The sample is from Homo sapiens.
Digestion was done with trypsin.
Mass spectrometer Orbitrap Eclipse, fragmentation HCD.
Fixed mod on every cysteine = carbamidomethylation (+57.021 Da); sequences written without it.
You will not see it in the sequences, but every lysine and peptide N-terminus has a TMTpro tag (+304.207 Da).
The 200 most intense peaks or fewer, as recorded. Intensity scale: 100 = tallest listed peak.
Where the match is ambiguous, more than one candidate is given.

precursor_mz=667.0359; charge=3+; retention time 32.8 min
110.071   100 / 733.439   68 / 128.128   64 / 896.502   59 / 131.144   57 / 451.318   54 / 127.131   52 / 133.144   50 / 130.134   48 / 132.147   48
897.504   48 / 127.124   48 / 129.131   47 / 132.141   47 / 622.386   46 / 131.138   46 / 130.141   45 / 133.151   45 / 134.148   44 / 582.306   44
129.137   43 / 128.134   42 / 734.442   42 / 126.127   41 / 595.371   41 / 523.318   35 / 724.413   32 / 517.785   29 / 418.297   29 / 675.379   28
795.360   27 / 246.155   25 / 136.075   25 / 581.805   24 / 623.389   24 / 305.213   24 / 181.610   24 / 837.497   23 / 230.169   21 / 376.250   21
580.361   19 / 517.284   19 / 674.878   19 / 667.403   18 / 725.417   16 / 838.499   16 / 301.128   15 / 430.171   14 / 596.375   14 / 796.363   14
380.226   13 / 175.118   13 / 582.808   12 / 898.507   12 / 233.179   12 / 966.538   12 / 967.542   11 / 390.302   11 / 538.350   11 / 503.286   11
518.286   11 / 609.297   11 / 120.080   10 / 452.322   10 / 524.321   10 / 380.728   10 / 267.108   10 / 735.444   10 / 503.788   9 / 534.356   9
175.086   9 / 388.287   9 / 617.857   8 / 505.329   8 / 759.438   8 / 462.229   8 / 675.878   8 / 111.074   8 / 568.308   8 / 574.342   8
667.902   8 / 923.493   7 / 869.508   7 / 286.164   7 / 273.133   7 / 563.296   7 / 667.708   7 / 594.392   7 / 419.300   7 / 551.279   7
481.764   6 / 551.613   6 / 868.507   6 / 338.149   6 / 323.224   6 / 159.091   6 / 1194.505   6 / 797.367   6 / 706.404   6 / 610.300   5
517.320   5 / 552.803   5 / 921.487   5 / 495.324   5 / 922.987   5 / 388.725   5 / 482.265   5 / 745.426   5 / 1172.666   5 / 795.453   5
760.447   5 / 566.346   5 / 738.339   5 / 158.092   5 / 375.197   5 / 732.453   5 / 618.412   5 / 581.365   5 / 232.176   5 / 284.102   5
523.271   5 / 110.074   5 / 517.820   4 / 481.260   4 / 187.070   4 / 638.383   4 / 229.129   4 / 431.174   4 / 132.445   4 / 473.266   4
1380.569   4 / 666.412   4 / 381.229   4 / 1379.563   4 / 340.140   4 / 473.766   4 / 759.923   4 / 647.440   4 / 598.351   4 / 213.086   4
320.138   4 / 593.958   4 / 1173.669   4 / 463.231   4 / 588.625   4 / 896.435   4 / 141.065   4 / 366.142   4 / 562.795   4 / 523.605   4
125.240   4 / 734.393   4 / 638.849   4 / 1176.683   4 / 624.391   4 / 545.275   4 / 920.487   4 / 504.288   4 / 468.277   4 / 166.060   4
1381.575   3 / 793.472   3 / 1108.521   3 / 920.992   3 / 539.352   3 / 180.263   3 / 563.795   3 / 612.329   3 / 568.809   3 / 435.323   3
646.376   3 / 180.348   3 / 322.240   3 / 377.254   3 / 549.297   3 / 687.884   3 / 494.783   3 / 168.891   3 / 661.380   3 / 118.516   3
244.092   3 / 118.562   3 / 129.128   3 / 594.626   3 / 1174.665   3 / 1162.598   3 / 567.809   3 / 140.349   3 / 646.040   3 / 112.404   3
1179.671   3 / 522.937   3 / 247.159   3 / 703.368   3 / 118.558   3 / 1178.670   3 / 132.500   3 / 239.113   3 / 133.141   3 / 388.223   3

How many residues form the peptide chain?
The peptide has 12 residues.

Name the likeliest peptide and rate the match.
ISLDYHEIEGSK
Probability correct: 0.99
Other contenders: nothing close

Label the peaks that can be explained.
y(1) 451.318
y(2) 538.350
y(3) 595.371
y(4) 724.413
y(5) 837.497
y(6) 966.538
b(1) 418.297
b(2) 505.329
b(3) 618.412
b(4) 733.439
b(5) 896.502
b(6)++ 517.284
b(7) 1162.598
b(7)++ 581.805
y(4)-H2O 706.404
a(1) 390.302
a(5) 868.507
int. YHE 430.171
immonium H 110.071
immonium Y 136.075
cleaved tag 305.213
reporter ion 126.127
reporter ion 127.124
reporter ion 127.131
reporter ion 128.128
reporter ion 128.134
reporter ion 129.128
reporter ion 129.131
reporter ion 129.137
reporter ion 130.134
reporter ion 130.141
reporter ion 131.138
reporter ion 131.144
reporter ion 132.141
reporter ion 132.147
reporter ion 133.141
reporter ion 133.144
reporter ion 133.151
reporter ion 134.148
immonium H M+1 111.074
b(1) M+1 419.300
int. YHE M+1 431.174
y(1) M+1 452.322
y(2) M+1 539.352
y(3) M+1 596.375
y(4) M+1 725.417
b(4) M+1 734.442
b(4) M+2 735.444
y(5) M+1 838.499
b(5) M+1 897.504
b(5) M+2 898.507
y(6) M+1 967.542

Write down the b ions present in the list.
b1, b2, b3, b4, b5, b6 and b7.

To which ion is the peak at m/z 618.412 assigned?
The peak at m/z 618.412 is the ion b(3), which here means the first 3 residues (ISL), charge 1+.

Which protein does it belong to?
Intermembrane lipid transfer protein VPS13C (VPS13C, Q709C8), residues 962 to 973.